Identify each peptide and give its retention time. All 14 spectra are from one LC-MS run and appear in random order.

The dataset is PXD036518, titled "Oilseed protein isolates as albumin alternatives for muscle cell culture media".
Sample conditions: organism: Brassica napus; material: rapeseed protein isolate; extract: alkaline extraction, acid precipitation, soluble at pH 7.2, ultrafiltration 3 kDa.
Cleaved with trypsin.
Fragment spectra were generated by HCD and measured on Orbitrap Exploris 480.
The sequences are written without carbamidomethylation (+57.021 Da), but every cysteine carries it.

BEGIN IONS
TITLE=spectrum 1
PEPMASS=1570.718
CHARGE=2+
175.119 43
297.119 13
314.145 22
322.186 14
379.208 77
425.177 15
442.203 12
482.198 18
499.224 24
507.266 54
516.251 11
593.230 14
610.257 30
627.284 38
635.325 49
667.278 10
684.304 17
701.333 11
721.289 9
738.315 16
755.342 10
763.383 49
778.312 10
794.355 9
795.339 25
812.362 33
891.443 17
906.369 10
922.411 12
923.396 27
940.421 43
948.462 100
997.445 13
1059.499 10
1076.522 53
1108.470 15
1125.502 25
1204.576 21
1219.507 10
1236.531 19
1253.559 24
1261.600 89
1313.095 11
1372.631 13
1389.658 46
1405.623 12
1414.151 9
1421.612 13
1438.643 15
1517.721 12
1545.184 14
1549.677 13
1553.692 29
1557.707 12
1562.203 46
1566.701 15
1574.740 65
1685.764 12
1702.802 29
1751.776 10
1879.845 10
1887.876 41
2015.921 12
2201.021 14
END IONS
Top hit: GQQGQQGQQGQQGQQGQQGQQGQQQQGFR
Confidence: very strong, 98%
Fragment matches:
- 175.119: y1
- 297.119: b3-NH3
- 314.145: b3
- 322.186: y2
- 379.208: y3
- 442.203: internal QQGQ
- 482.198: b5-NH3
- 499.224: b5
- 507.266: y4
- 610.257: b6-NH3
- 627.284: b6
- 635.325: y5
- 667.278: b7-NH3
- 684.304: b7
- 763.383: y6
- 794.355: b8-H2O
- 795.339: b8-NH3
- 812.362: b8
- 891.443: y7
- 922.411: b9-H2O
- 923.396: b9-NH3
- 940.421: b9
- 948.462: y8
- 997.445: b10
- 1059.499: y9-NH3
- 1076.522: y9
- 1108.470: b11-NH3
- 1125.502: b11
- 1204.576: y10
- 1236.531: b12-NH3
- 1253.559: b12
- 1261.600: y11
- 1313.095: y24-NH3++
- 1372.631: y12-NH3
- 1389.658: y12
- 1405.623: y26-NH3++
- 1414.151: y26++
- 1421.612: b14-NH3
- 1438.643: b14
- 1517.721: y13
- 1549.677: b15-NH3
- 1557.707: y14-NH3
- 1562.203: prec-NH3++
- 1566.701: b15
- 1574.740: y14
- 1685.764: y15-NH3
- 1702.802: y15
- 1751.776: b17
- 1879.845: b18
- 1887.876: y17
- 2015.921: y18
- 2201.021: y20
Retention time: 31.1 min

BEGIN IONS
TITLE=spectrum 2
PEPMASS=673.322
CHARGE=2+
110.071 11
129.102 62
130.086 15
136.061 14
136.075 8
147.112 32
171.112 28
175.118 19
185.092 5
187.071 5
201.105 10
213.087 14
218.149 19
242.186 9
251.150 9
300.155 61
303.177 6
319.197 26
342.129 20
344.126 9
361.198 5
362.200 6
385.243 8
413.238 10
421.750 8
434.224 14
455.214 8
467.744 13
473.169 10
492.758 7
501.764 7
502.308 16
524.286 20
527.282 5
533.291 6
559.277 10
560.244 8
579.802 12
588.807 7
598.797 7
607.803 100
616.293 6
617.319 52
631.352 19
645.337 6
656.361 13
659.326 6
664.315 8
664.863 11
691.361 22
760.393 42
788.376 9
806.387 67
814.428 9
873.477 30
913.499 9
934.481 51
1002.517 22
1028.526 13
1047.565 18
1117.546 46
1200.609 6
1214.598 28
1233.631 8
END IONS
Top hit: MPDELEEAKQR
Confidence: very strong, 99%
Fragment matches:
- 175.118: y1
- 201.105: a2
- 303.177: y2
- 342.129: internal PDE
- 344.126: b3
- 455.214: internal PDEL
- 473.169: b4
- 492.758: y8-H2O++
- 501.764: y8++
- 502.308: y4
- 559.277: y9++
- 598.797: y10-H2O++
- 607.803: y10++
- 631.352: y5
- 664.315: prec-H2O++
- 760.393: y6
- 873.477: y7
- 1002.517: y8
- 1117.546: y9
- 1214.598: y10
Likely co-fragmented peptide: IGELKDSAVDTAK, charge 2, m/z 673.86; its peaks: y1 147.112, b2 171.112, y2 218.149, b3 300.155, y3 319.197, b4 413.238, y4 434.224, y5 533.291, b6 656.361, y7 691.361, y8 806.387, b8 814.428, b9 913.499, y9 934.481, b10 1028.526, y10 1047.565, b12 1200.609, y12 1233.631
Retention time: 33.2 min

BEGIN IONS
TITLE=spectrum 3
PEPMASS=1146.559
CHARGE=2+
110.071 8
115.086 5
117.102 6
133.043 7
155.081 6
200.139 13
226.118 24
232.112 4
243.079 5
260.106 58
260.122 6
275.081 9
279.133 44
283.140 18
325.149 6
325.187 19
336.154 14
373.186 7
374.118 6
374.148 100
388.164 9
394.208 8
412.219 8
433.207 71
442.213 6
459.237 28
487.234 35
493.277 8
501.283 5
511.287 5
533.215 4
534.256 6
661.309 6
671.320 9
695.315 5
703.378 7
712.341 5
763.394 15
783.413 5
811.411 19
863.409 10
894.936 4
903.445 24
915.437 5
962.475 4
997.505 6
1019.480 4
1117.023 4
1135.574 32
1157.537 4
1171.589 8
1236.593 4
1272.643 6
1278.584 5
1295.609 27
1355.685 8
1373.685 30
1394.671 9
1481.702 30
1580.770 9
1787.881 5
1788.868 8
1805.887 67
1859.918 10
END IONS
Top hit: VCNIPQVSVCPFQKTTPGPY
Confidence: very strong, 99%
Fragment matches:
- 133.043: imm C(cam)
- 155.081: internal PG
- 226.118: internal PQ
- 232.112: a2
- 260.106: b2
- 275.081: internal CN
- 279.133: y2
- 325.187: internal NIP
- 336.154: y3
- 373.186: internal PFQ
- 374.148: b3
- 388.164: internal CNI
- 412.219: internal PQVS
- 433.207: y4
- 459.237: a4
- 487.234: b4
- 501.283: internal PFQK
- 511.287: internal PQVSV
- 533.215: internal CPFQ
- 534.256: y5
- 671.320: internal PQVSVC
- 695.315: b6-NH3
- 703.378: internal PFQKTT
- 712.341: b6
- 763.394: y7
- 783.413: a7
- 811.411: b7
- 894.936: y16-NH3++
- 903.445: y16++
- 997.505: b9
- 1135.574: y10
- 1157.537: b10
- 1236.593: b11-H2O
- 1278.584: y11-NH3
- 1295.609: y11
- 1394.671: y12
- 1481.702: y13
- 1580.770: y14
- 1787.881: y16-H2O
- 1788.868: y16-NH3
- 1805.887: y16
- 1859.918: b16
Retention time: 53.3 min

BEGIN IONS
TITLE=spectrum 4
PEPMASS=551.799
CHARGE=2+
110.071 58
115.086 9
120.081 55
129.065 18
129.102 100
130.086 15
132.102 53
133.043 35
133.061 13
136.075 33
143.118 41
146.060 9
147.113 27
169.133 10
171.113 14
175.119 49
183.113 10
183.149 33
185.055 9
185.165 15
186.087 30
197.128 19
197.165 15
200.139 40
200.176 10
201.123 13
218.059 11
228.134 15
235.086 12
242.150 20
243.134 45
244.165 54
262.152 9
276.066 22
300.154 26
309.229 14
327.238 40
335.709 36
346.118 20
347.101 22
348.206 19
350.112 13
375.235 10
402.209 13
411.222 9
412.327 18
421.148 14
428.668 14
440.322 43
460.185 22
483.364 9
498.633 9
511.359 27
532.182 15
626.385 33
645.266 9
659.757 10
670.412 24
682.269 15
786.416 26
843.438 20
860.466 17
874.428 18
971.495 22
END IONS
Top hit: KVVIADCGQL
Confidence: very strong, 99%
Fragment matches:
- 132.102: y1
- 133.043: imm C(cam)
- 200.176: a2
- 242.150: y2-H2O
- 243.134: y2-NH3
- 300.154: y3-NH3
- 309.229: b3-H2O
- 327.238: b3
- 346.118: internal CGQ
- 347.101: internal ADC
- 412.327: a4
- 440.322: b4
- 460.185: y4-NH3
- 483.364: a5
- 511.359: b5
- 626.385: b6
- 645.266: y6-H2O
- 786.416: b7
- 843.438: b8
- 971.495: b9
Retention time: 40.8 min

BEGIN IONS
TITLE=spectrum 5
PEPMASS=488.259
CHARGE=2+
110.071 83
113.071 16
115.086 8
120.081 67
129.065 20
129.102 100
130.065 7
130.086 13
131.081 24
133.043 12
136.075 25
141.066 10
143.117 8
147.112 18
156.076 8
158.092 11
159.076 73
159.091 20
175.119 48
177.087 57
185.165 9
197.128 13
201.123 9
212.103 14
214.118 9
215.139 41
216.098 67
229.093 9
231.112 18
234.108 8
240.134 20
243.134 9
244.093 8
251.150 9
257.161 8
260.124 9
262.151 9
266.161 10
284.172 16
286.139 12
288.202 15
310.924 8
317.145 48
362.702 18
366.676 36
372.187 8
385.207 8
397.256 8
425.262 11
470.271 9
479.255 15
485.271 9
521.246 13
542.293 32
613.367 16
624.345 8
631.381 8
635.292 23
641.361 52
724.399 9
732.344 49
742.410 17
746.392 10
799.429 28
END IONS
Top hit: KQDLGVTGTG
Confidence: very strong, 99%
Fragment matches:
- 159.076: y2-H2O
- 177.087: y2
- 216.098: y3-H2O
- 234.108: y3
- 240.134: b2-NH3
- 257.161: b2
- 260.124: internal TGT
- 286.139: internal DLG
- 317.145: y4-H2O
- 362.702: b7-H2O++
- 372.187: b3
- 385.207: internal DLGV
- 479.255: prec-H2O++
- 485.271: b4
- 542.293: b5
- 613.367: a6
- 641.361: b6
- 724.399: b7-H2O
- 742.410: b7
- 799.429: b8
Retention time: 32.4 min

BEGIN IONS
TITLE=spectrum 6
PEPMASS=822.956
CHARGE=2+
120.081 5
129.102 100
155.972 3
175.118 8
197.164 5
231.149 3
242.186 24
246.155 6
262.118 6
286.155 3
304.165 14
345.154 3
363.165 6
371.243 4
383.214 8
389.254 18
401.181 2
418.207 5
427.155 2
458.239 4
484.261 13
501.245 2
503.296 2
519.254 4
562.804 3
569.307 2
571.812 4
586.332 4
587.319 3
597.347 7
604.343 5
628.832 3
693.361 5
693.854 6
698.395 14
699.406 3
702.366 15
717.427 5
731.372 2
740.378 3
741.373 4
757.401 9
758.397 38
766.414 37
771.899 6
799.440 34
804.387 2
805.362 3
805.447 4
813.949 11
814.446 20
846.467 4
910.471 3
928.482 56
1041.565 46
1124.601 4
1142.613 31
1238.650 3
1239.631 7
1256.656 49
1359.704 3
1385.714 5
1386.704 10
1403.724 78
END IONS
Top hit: IKFNTLETTLTHAR
Confidence: very strong, 99%
Fragment matches:
- 120.081: imm F
- 175.118: y1
- 242.186: b2
- 246.155: y2
- 262.118: internal FN
- 345.154: internal FNT-H2O
- 363.165: internal FNT
- 371.243: b3-H2O
- 383.214: y3
- 389.254: b3
- 484.261: y4
- 503.296: b4
- 562.804: y10-H2O++
- 571.812: y10++
- 586.332: b5-H2O
- 587.319: b5-NH3
- 597.347: y5
- 604.343: b5
- 628.832: y11++
- 693.361: y12-H2O++
- 693.854: y12-NH3++
- 698.395: y6
- 702.366: y12++
- 717.427: b6
- 757.401: y13-H2O++
- 766.414: y13++
- 799.440: y7
- 813.949: prec-H2O++
- 814.446: prec-NH3++
- 846.467: b7
- 910.471: y8-H2O
- 928.482: y8
- 1041.565: y9
- 1124.601: y10-H2O
- 1142.613: y10
- 1238.650: y11-H2O
- 1239.631: y11-NH3
- 1256.656: y11
- 1385.714: y12-H2O
- 1386.704: y12-NH3
- 1403.724: y12
Retention time: 41.3 min

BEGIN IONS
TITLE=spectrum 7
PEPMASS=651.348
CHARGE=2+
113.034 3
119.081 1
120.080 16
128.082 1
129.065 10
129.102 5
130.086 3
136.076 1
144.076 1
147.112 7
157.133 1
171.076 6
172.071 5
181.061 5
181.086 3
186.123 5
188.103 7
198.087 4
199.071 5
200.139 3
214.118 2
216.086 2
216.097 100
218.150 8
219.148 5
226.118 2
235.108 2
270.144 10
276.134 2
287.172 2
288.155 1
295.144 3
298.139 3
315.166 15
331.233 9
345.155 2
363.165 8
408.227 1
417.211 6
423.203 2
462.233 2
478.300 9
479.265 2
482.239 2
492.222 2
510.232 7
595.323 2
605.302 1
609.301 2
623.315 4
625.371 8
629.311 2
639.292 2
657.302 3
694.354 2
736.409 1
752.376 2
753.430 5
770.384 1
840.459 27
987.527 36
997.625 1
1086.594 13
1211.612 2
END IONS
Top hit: TNVFSQFFLAK
Confidence: very strong, 99%
Fragment matches:
- 120.080: imm F
- 129.102: y1-H2O
- 130.086: y1-NH3
- 147.112: y1
- 186.123: internal NV-CO
- 188.103: a2
- 198.087: b2-H2O
- 199.071: b2-NH3
- 200.139: y2-H2O
- 214.118: internal NV
- 216.097: b2
- 218.150: y2
- 235.108: internal FS
- 276.134: internal QF
- 287.172: a3
- 295.144: internal FF
- 298.139: b3-NH3
- 315.166: b3
- 331.233: y3
- 345.155: internal FSQ-H2O
- 363.165: internal FSQ
- 408.227: internal FFL
- 423.203: internal QFF
- 462.233: b4
- 478.300: y4
- 479.265: internal FFLA
- 510.232: internal FSQF
- 625.371: y5
- 753.430: y6
- 840.459: y7
- 987.527: y8
- 1086.594: y9
Retention time: 59.9 min

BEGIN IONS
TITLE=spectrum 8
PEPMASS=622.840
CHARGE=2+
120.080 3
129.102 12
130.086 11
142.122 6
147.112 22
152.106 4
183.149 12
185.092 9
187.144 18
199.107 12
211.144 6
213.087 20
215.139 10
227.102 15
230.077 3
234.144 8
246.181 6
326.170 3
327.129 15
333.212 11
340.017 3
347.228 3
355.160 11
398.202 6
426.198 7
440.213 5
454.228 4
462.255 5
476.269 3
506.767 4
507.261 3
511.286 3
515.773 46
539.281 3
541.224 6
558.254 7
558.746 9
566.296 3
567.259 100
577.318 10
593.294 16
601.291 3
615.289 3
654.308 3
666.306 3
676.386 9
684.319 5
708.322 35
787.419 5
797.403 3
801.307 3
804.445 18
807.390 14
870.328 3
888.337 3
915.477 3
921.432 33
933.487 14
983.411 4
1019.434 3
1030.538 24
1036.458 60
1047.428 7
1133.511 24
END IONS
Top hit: LTPEQVTEISK
Confidence: very strong, 99%
Fragment matches:
- 129.102: y1-H2O
- 130.086: y1-NH3
- 147.112: y1
- 187.144: a2
- 215.139: b2
- 234.144: y2
- 347.228: y3
- 355.160: internal PEQ
- 454.228: internal PEQV
- 476.269: y4
- 506.767: y9-H2O++
- 507.261: y9-NH3++
- 515.773: y9++
- 566.296: y10++
- 577.318: y5
- 676.386: y6
- 684.319: internal PEQVTE
- 787.419: y7-NH3
- 804.445: y7
- 915.477: y8-H2O
- 933.487: y8
- 1030.538: y9
Likely co-fragmented peptide: LPDNVDMESVK, charge 2, m/z 623.80; its peaks: b2 211.144, y2 246.181, b3 326.170, y3 333.212, b4 440.213, y4 462.255, b5 539.281, y5 593.294, b6 654.308, y6 708.322, y7 807.390, y8 921.432, y9 1036.458, y10 1133.511
Retention time: 41.8 min

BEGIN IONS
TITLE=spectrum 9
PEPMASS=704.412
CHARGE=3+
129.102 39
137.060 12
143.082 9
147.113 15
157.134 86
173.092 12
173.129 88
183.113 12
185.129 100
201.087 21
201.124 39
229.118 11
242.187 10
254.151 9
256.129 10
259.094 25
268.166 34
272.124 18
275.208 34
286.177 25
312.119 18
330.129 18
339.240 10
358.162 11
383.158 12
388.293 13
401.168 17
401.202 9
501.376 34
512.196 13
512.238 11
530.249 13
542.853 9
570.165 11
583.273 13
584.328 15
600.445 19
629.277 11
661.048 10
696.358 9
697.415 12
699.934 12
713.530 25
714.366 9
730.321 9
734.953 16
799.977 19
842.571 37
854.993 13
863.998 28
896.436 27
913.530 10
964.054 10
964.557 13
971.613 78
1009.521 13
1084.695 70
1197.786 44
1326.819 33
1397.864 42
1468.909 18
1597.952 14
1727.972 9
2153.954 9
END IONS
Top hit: IATVEEAAELIEELVLLKK
Confidence: very strong, 99%
Fragment matches:
- 129.102: y1-H2O
- 143.082: internal AA
- 147.113: y1
- 157.134: a2
- 173.092: internal AT
- 173.129: internal TV-CO
- 183.113: internal TV-H2O
- 185.129: b2
- 201.087: internal EA
- 201.124: internal TV
- 229.118: internal VE
- 242.187: internal LK
- 259.094: internal EE
- 268.166: b3-H2O
- 272.124: internal EAA
- 275.208: y2
- 286.177: b3
- 312.119: internal EEA-H2O
- 330.129: internal EEA
- 358.162: internal VEE
- 388.293: y3
- 401.168: internal EEAA
- 401.202: internal ATVE
- 501.376: y4
- 542.853: y9++
- 600.445: y5
- 696.358: b7-H2O
- 713.530: y6
- 714.366: b7
- 734.953: y13++
- 842.571: y7
- 854.993: y15-H2O++
- 863.998: y15++
- 896.436: b9-H2O
- 913.530: y16++
- 964.054: y17++
- 964.557: y17++ M+1
- 971.613: y8
- 1009.521: b10-H2O
- 1084.695: y9
- 1197.786: y10
- 1326.819: y11
- 1397.864: y12
- 1468.909: y13
- 1597.952: y14
Retention time: 69.4 min

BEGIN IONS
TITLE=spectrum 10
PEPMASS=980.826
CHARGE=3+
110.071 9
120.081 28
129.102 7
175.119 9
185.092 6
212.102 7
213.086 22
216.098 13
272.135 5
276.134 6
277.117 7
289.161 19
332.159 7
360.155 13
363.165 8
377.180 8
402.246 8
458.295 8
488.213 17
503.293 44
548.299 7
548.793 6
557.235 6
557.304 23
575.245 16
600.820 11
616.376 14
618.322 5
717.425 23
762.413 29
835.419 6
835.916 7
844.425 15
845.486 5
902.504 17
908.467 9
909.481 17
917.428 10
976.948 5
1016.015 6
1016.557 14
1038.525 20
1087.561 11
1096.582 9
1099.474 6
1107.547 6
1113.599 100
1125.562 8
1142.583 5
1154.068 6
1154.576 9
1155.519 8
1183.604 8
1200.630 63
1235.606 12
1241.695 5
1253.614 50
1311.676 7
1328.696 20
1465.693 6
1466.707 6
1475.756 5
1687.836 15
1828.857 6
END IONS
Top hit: KATTFNVFESQPDFQSPNGQTITINR
Confidence: strong, 90%
Fragment matches:
- 120.081: imm F
- 175.119: y1
- 185.092: internal SP
- 212.102: internal PN
- 213.086: internal PD
- 216.098: internal SQ
- 272.135: y2-NH3
- 276.134: internal FQ
- 277.117: internal FE
- 289.161: y2
- 360.155: internal PDF
- 363.165: internal TFN
- 402.246: y3
- 488.213: internal QPDF
- 503.293: y4
- 548.299: y10-H2O++
- 548.793: y10-NH3++
- 557.304: y10++
- 575.245: internal PDFQS
- 600.820: y11++
- 616.376: y5
- 717.425: y6
- 762.413: b7
- 835.419: y15-H2O++
- 835.916: y15-NH3++
- 844.425: y15++
- 845.486: y7
- 902.504: y8
- 909.481: b8
- 1038.525: b9
- 1096.582: y10-NH3
- 1107.547: b10-H2O
- 1113.599: y10
- 1125.562: b10
- 1183.604: y11-NH3
- 1200.630: y11
- 1235.606: b11-H2O
- 1253.614: b11
- 1328.696: y12
- 1465.693: b13
- 1466.707: b13 M+1
- 1475.756: y13
- 1687.836: y15
Retention time: 52.1 min

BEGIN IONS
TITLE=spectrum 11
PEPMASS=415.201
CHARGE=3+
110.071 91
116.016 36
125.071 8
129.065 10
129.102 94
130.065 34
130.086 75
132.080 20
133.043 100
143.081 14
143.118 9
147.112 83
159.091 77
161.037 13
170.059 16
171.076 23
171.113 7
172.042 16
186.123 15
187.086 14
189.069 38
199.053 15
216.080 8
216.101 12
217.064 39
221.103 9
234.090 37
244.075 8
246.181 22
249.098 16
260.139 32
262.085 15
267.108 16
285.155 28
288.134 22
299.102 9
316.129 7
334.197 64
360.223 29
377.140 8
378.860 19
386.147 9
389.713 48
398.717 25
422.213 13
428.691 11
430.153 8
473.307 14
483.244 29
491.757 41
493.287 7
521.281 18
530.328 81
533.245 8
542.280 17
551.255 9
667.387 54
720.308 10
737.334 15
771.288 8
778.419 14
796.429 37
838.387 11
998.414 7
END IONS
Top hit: CTWEHGINVK
Confidence: very strong, 99%
Fragment matches:
- 110.071: imm H
- 129.102: y1-H2O
- 130.086: y1-NH3
- 133.043: a1
- 143.118: internal GI-CO
- 147.112: y1
- 159.091: imm W
- 171.113: internal GI
- 234.090: a2
- 244.075: b2-H2O
- 246.181: y2
- 249.098: internal EH-H2O
- 260.139: internal TW-CO
- 262.085: b2
- 267.108: internal EH
- 285.155: internal GIN
- 288.134: internal TW
- 316.129: internal WE
- 334.197: y6++
- 360.223: y3
- 377.140: b6-H2O++
- 386.147: b6++
- 389.713: y7-H2O++
- 398.717: y7++
- 422.213: internal HGIN
- 430.153: b3-H2O
- 473.307: y4
- 483.244: y8-NH3++
- 491.757: y8++
- 530.328: y5
- 542.280: y9++
- 667.387: y6
- 771.288: b6
- 778.419: y7-H2O
- 796.429: y7
- 998.414: b8
Retention time: 34.6 min

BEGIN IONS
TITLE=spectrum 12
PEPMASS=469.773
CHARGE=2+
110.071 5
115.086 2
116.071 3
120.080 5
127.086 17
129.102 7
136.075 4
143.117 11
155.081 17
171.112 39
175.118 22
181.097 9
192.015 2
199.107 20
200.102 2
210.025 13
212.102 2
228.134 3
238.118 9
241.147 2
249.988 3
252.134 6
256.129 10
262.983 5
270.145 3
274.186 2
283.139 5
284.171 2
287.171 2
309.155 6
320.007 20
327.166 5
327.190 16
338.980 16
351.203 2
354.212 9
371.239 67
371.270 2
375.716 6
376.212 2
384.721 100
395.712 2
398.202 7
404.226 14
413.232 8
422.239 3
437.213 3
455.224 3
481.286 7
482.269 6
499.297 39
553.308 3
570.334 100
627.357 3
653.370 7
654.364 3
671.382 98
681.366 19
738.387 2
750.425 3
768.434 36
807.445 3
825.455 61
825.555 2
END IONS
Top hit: LGPTAQPVR
Confidence: very strong, 99%
Fragment matches:
- 127.086: internal GP-CO
- 143.117: a2
- 155.081: internal GP
- 171.112: b2
- 175.118: y1
- 181.097: internal PT-H2O
- 199.107: internal PT
- 200.102: internal AQ
- 238.118: internal GPT-H2O
- 252.134: internal PTA-H2O
- 256.129: internal GPT
- 270.145: internal PTA
- 274.186: y2
- 327.166: internal GPTA
- 327.190: y6-H2O++
- 351.203: b4-H2O
- 354.212: y3-NH3
- 371.239: y3
- 375.716: y7-H2O++
- 384.721: y7++
- 398.202: internal PTAQ
- 404.226: y8-H2O++
- 413.232: y8++
- 422.239: b5-H2O
- 481.286: y4-H2O
- 482.269: y4-NH3
- 499.297: y4
- 553.308: y5-NH3
- 570.334: y5
- 653.370: y6-H2O
- 671.382: y6
- 750.425: y7-H2O
- 768.434: y7
- 807.445: y8-H2O
- 825.455: y8
Retention time: 32.9 min

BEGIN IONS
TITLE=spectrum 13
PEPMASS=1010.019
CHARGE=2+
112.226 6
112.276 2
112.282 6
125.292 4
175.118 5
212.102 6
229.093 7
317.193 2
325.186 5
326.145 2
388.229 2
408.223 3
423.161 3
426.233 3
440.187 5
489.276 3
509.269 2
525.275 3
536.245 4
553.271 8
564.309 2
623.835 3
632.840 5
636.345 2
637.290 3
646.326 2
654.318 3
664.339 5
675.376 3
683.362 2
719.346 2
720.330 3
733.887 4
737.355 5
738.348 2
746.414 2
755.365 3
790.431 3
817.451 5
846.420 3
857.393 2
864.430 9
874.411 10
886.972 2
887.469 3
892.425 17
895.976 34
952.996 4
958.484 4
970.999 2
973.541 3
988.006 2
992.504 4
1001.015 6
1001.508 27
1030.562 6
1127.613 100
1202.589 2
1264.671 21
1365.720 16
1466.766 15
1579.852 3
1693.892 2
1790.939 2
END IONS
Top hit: NNPNLTTHPGGVAASVTAAAR
Confidence: very strong, 99%
Fragment matches:
- 175.118: y1
- 212.102: internal NP
- 229.093: b2
- 317.193: y3
- 325.186: internal PNL
- 326.145: b3
- 388.229: y4
- 423.161: b4-NH3
- 426.233: internal PNLT
- 440.187: b4
- 489.276: y5
- 525.275: a5
- 536.245: b5-NH3
- 553.271: b5
- 564.309: y13++
- 623.835: y14-H2O++
- 632.840: y14++
- 637.290: b6-NH3
- 654.318: b6
- 664.339: internal PNLTTH
- 675.376: y7
- 683.362: y15++
- 733.887: y16++
- 737.355: b7-H2O
- 746.414: y8
- 755.365: b7
- 790.431: y17++
- 817.451: y9
- 864.430: a8
- 874.411: b8-H2O
- 886.972: y19-H2O++
- 887.469: y19-NH3++
- 892.425: b8
- 895.976: y19++
- 952.996: y20++
- 973.541: y11
- 1001.015: prec-H2O++
- 1001.508: prec-NH3++
- 1030.562: y12
- 1127.613: y13
- 1202.589: b12
- 1264.671: y14
- 1365.720: y15
- 1466.766: y16
- 1579.852: y17
- 1693.892: y18
- 1790.939: y19
Retention time: 38.3 min

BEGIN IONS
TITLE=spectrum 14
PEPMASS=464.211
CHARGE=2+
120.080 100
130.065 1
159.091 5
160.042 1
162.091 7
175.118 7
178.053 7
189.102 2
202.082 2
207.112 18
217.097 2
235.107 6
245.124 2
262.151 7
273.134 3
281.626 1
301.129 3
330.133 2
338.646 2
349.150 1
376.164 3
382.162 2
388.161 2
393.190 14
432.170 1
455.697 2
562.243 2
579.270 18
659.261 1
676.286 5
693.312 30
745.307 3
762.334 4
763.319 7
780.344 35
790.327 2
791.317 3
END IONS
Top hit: FSNWMSR
Confidence: very strong, 99%
Fragment matches:
- 120.080: imm F
- 159.091: imm W
- 175.118: y1
- 202.082: internal SN
- 207.112: a2
- 217.097: b2-H2O
- 235.107: b2
- 245.124: y2-NH3
- 262.151: y2
- 273.134: internal NW-CO
- 281.626: y4-NH3++
- 301.129: internal NW
- 338.646: y5-NH3++
- 349.150: b3
- 376.164: y3-NH3
- 382.162: y6-NH3++
- 388.161: internal SNW
- 393.190: y3
- 432.170: internal NWM
- 455.697: prec-NH3++
- 562.243: y4-NH3
- 579.270: y4
- 676.286: y5-NH3
- 693.312: y5
- 762.334: y6-H2O
- 763.319: y6-NH3
- 780.344: y6
Retention time: 40.6 min